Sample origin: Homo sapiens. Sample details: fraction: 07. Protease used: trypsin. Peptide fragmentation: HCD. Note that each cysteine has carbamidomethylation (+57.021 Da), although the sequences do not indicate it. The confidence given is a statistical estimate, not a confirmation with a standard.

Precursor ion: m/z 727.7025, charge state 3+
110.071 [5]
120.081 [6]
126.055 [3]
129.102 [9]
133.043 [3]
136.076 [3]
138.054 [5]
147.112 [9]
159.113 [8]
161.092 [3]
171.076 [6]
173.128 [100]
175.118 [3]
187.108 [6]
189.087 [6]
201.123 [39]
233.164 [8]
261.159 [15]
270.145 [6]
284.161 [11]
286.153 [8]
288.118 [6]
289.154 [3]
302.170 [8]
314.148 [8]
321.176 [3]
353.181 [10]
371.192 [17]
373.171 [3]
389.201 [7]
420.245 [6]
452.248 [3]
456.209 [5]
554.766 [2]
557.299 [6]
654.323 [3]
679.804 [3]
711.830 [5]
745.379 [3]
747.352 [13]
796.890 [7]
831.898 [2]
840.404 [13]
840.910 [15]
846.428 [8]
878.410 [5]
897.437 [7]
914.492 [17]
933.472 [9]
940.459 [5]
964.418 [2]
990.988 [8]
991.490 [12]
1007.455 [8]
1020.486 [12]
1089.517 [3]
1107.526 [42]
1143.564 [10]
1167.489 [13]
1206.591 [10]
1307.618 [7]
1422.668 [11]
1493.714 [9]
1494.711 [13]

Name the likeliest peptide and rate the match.
SITSLSVADTVSSSTTSHTTAK (0.99)

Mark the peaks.
mz,ion
147.112,y1
420.245,y4
557.299,y5
745.379,y7
846.428,y8
933.472,y9
1020.486,y10
1107.526,y11
1206.591,y12
654.323,y13^2
1422.668,y14
711.830,y14^2
1493.714,y15
747.352,y15^2
796.890,y16^2
840.404,y17^2
940.459,y19^2
990.988,y20^2
201.123,b2
302.170,b3
389.201,b4
129.102,y1-18
270.145,y5-18^2
1089.517,y11-18
831.898,y17-17^2
284.161,b3-18
371.192,b4-18
173.128,a2
159.113,internal SV-28
161.092,internal TS-28
171.076,internal TS-18
187.108,internal SV
189.087,internal TS
288.118,internal ADT
373.171,internal SVAD
110.071,imm(H)
840.910,y17^2 isotope
991.490,y20^2 isotope
1494.711,y15 isotope